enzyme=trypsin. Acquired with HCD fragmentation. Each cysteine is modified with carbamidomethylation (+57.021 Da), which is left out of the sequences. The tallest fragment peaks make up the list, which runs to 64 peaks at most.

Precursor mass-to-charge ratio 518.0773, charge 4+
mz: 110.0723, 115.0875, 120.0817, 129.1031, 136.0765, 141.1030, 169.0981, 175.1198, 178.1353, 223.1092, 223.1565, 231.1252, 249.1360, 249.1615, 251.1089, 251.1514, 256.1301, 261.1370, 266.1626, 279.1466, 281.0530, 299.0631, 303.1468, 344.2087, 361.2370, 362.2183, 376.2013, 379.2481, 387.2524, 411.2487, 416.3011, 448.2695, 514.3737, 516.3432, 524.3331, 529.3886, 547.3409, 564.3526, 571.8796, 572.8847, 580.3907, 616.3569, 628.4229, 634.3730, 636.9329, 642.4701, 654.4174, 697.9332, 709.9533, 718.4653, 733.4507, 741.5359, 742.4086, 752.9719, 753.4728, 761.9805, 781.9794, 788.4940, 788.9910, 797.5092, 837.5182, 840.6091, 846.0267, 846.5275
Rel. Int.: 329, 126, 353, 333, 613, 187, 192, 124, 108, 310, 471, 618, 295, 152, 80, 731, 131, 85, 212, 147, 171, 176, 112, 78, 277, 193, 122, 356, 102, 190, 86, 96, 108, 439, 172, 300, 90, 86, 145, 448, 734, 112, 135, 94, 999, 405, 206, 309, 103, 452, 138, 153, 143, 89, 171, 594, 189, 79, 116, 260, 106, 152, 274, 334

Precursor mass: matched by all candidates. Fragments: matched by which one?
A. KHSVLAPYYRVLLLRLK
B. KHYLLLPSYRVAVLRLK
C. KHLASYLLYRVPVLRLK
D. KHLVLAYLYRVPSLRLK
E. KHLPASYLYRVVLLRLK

E

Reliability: 99%
Fragment matches:
mz,ion
416.30,y3
529.39,y4
642.47,y5
741.54,y6
840.61,y7
580.39,y9^2
636.93,y10^2
718.47,y11^2
761.98,y12^2
846.03,y14^2
564.35,y14^3
266.16,b2
379.25,b3
547.34,b5
634.37,b6
129.10,y1-H2O
571.88,y9-NH3^2
628.42,y10-NH3^2
709.95,y11-NH3^2
752.97,y12-H2O^2
753.47,y12-NH3^2
788.49,y13-H2O^2
788.99,y13-NH3^2
837.52,y14-NH3^2
249.14,b2-NH3
361.24,b3-H2O
362.22,b3-NH3
616.36,b6-H2O
141.10,internal PA-CO
169.10,internal PA
223.16,internal HL-CO
251.15,internal HL
256.13,internal PAS
110.07,immonium H
136.08,immonium Y
846.53,y14^2 M+1